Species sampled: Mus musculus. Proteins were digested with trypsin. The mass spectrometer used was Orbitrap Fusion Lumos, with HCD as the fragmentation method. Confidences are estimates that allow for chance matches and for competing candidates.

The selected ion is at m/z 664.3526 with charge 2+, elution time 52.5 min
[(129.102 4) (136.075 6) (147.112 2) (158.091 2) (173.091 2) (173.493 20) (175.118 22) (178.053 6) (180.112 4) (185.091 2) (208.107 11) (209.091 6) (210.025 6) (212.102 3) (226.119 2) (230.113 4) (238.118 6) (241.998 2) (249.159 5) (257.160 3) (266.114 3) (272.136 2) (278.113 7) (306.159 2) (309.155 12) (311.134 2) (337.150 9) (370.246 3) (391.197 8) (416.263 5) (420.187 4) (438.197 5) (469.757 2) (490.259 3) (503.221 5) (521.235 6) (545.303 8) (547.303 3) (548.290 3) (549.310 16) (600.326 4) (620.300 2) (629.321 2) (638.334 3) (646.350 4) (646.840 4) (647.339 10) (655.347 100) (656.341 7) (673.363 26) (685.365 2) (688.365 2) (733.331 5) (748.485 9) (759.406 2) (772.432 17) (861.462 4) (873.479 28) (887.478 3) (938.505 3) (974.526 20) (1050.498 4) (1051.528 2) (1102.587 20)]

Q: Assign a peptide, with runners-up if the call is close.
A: QPGATTVQEQLR
Confidence: high

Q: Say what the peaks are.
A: {"y1-NH3": 158.09, "AT internal": 173.09, "y1": 175.12, "b2-H2O": 208.11, "b2-NH3": 209.09, "GAT-H2O internal": 212.10, "b2": 226.12, "GAT internal": 230.11, "b3-NH3": 266.11, "b4-NH3": 337.15, "y3": 416.26, "b5-NH3": 438.20, "y4": 545.30, "y11²⁺": 600.33, "b7": 655.35, "y5-NH3": 656.34, "y5": 673.36, "y6": 772.43, "y7": 873.48, "y8": 974.53, "y10": 1102.59}

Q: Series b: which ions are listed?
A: b2 and b7.